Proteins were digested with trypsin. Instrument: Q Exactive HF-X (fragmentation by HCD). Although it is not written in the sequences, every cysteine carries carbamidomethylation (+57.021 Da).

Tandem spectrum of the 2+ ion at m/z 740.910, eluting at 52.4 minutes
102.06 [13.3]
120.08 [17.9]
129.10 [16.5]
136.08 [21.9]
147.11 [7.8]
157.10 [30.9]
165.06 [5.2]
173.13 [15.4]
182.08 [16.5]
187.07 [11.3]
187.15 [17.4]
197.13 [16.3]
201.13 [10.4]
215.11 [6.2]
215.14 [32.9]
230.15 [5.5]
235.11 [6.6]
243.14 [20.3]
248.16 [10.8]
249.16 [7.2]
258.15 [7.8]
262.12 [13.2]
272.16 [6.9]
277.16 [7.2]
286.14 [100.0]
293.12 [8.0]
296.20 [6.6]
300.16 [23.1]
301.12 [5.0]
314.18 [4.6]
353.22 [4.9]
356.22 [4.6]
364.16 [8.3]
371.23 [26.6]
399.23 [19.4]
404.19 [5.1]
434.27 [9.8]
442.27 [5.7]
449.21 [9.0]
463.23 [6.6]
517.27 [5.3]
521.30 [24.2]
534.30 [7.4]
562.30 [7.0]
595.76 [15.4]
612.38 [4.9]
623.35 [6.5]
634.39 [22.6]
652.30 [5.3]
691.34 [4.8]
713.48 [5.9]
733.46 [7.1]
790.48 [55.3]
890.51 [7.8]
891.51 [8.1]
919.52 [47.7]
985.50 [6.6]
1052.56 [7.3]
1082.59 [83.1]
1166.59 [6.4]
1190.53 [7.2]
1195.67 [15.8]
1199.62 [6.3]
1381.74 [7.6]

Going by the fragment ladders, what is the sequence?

The precursor m/z of 740.910 at charge 2+ translates to a neutral mass of 1479.805 Da.

In the y series, reading runs from the C-terminus and begins at water plus a proton (19.018):
y1 147.11: +128.09 = K
y2 248.16: +101.05 = T
y4 434.27: +186.11 = tentatively S + V, order unknown
y5 521.30: +87.03 = S
y6 634.39: +113.09 = L/I
y7 733.46: +99.07 = V
y8 790.48: +57.02 = G
y9 919.52: +129.04 = E
y10 1082.59: +163.07 = Y
y11 1195.67: +113.08 = L/I
y(n) 1381.74: +186.07 = tentatively W, or A + D, or E + G, order unknown
Step from the final y ion to the whole peptide (MH+): 99.07 = V

b ions in order from the N-terminus, measured from a proton (1.007):
b(n) 157.10: +156.09 = tentatively R, or G + V, order unknown
b(n) 286.14: +129.04 = E
b(n) 399.23: +113.09 = L/I
b(n) 562.30: +163.07 = Y
b(n) 691.34: +129.04 = E

From b 157.10, y 1381.74 and the neutral mass: 57.02 = G

Reading, N- to C-terminus: VGELYEGVLS[186.11 Da]TK (unresolved stretches are given as masses). Any L could be I.

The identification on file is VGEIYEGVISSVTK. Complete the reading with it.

SV weighs 186.100, for the gap of 186.11.
Peptide mass: 1479.782 Da (calculated).

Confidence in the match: confident
Fragment assignments: imm E at 102.06, a2 at 129.10, imm Y at 136.08, y1 at 147.11, b2 at 157.10, internal-IS-28 at 173.13, internal-GE at 187.07, internal-IS at 201.13, internal-EI-28 at 215.14, y2-18 at 230.15, internal-EI at 243.14, y2 at 248.16, internal-IY-28 at 249.16, a3 at 258.15, internal-IY at 277.16, b3 at 286.14, internal-YE at 293.12, internal-GEI at 300.16, a4 at 371.23, b4 at 399.23, y4 at 434.27, internal-YEGV at 449.21, internal-GEIY at 463.23, y5 at 521.30, a5 at 534.30, b5 at 562.30, y6 at 634.39, b6 at 691.34, y7 at 733.46, y8 at 790.48, y9 at 919.52, y10 at 1082.59, y11 at 1195.67, y13 at 1381.74